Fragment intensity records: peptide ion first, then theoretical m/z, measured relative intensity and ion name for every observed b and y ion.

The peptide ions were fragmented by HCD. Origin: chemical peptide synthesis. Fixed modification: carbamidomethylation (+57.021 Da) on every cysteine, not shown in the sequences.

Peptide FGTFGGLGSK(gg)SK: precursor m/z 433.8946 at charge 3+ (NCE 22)
- 147.113 | 2.00 (y1)
- 205.097 | 11.00 (b2)
- 234.145 | 12.00 (y2)
- 282.161 | 17.00 (y4(2+))
- 306.145 | 6.00 (b3)
- 310.672 | 31.01 (y5(2+))
- 367.214 | 7.00 (y6(2+))
- 395.725 | 2.00 (y7(2+))
- 424.235 | 7.00 (y8(2+))
- 476.283 | 13.00 (y3)
- 497.769 | 12.00 (y9(2+))
- 510.235 | 2.00 (b5)
- 548.293 | 12.00 (y10(2+))
- 563.315 | 32.01 (y4)
- 567.256 | 28.00 (b6)
- 576.804 | 18.99 (y11(2+))
- 620.336 | 100.00 (y5)
- 680.340 | 4.00 (b7)
- 733.420 | 4.00 (y6)
- 790.442 | 4.00 (y7)
- 847.463 | 10.00 (y8)

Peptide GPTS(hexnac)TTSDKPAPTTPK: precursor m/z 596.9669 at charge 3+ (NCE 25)
- 155.081 | 25.00 (b2)
- 244.166 | 100.00 (y2)
- 256.129 | 22.00 (b3)
- 345.213 | 11.00 (y3)
- 356.205 | 18.99 (y7(2+))
- 420.253 | 9.00 (y8(2+))
- 521.282 | 4.00 (y10(2+))
- 543.314 | 43.99 (y5)
- 571.806 | 17.00 (y11(2+))
- 622.330 | 33.01 (y12(2+))
- 711.404 | 74.02 (y7)
- 767.386 | 10.00 (y13(2+))
- 817.910 | 11.00 (y14(2+))
- 839.499 | 33.01 (y8)
- 954.525 | 14.00 (y9)
- 1041.557 | 29.00 (y10)
- 1142.605 | 35.01 (y11)
- 1243.653 | 11.00 (y12)
- 1343.633 | 30.00 (b12)

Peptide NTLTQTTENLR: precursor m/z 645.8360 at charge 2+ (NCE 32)
- 175.119 | 6.00 (y1)
- 216.098 | 36.01 (b2)
- 288.203 | 3.00 (y2)
- 329.182 | 10.00 (b3)
- 402.246 | 8.00 (y3)
- 430.230 | 6.00 (b4)
- 431.225 | 2.00 (y7(2+))
- 531.289 | 7.00 (y4)
- 632.336 | 20.00 (y5)
- 733.384 | 43.99 (y6)
- 861.442 | 41.99 (y7)
- 962.490 | 100.00 (y8)
- 1075.574 | 33.01 (y9)

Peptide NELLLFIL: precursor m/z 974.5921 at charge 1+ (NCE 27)
- 244.093 | 23.00 (b2)
- 245.186 | 7.00 (y2)
- 357.177 | 75.98 (b3)
- 470.261 | 100.00 (b4)
- 583.345 | 56.98 (b5)
- 730.413 | 91.02 (b6)
- 843.497 | 47.00 (b7)

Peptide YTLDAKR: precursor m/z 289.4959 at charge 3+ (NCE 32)
- 152.111 | 2.00 (y2(2+))
- 175.119 | 64.99 (y1)
- 187.629 | 21.00 (y3(2+))
- 245.143 | 5.00 (y4(2+))
- 265.118 | 2.00 (b2)
- 301.685 | 6.00 (y5(2+))
- 303.214 | 32.01 (y2)
- 374.251 | 50.98 (y3)
- 489.278 | 100.00 (y4)
- 602.362 | 13.00 (y5)

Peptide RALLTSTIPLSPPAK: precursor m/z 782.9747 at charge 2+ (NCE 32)
- 147.113 | 11.00 (y1)
- 218.150 | 2.00 (y2)
- 315.203 | 18.01 (y3)
- 412.255 | 100.00 (y4)
- 428.766 | 2.00 (b8(2+))
- 477.293 | 3.00 (b9(2+))
- 499.287 | 15.00 (y5)
- 625.877 | 3.00 (b12(2+))
- 642.393 | 1.00 (b6)
- 709.424 | 16.00 (y7)
- 743.441 | 9.00 (b7)
- 822.508 | 1.00 (y8)
- 856.525 | 38.99 (b8)
- 1010.588 | 1.00 (y10)
- 1066.662 | 12.00 (b10)
- 1153.694 | 60.01 (b11)
- 1418.837 | 2.00 (b14)

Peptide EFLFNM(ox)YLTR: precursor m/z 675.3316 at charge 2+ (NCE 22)
- 175.119 | 12.00 (y1)
- 276.167 | 37.99 (y2)
- 277.118 | 43.99 (b2)
- 389.251 | 16.00 (y3)
- 390.202 | 28.00 (b3)
- 480.734 | 35.01 (y7(2+))
- 537.271 | 79.98 (b4)
- 552.314 | 21.00 (y4)
- 610.810 | 7.00 (y9(2+))
- 699.349 | 23.00 (y5)
- 798.349 | 4.00 (b6)
- 813.392 | 98.00 (y6)
- 960.461 | 100.00 (y7)
- 1073.545 | 35.01 (y8)

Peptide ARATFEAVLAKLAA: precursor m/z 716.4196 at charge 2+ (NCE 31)
- 161.092 | 2.00 (y2)
- 228.146 | 1.00 (b2)
- 274.176 | 4.00 (y3)
- 374.193 | 10.00 (b7(2+))
- 402.271 | 14.00 (y4)
- 423.727 | 22.00 (b8(2+))
- 473.308 | 6.00 (y5)
- 480.269 | 11.00 (b9(2+))
- 515.788 | 5.00 (b10(2+))
- 547.299 | 2.00 (b5)
- 579.835 | 4.00 (b11(2+))
- 586.392 | 2.00 (y6)
- 636.377 | 96.00 (b12(2+))
- 671.896 | 48.00 (b13(2+))
- 676.341 | 9.00 (b6)
- 680.901 | 2.00 (y13(2+))
- 747.378 | 23.00 (b7)
- 846.447 | 60.99 (b8)
- 959.531 | 56.01 (b9)
- 1030.568 | 100.00 (b10)
- 1158.663 | 21.00 (b11)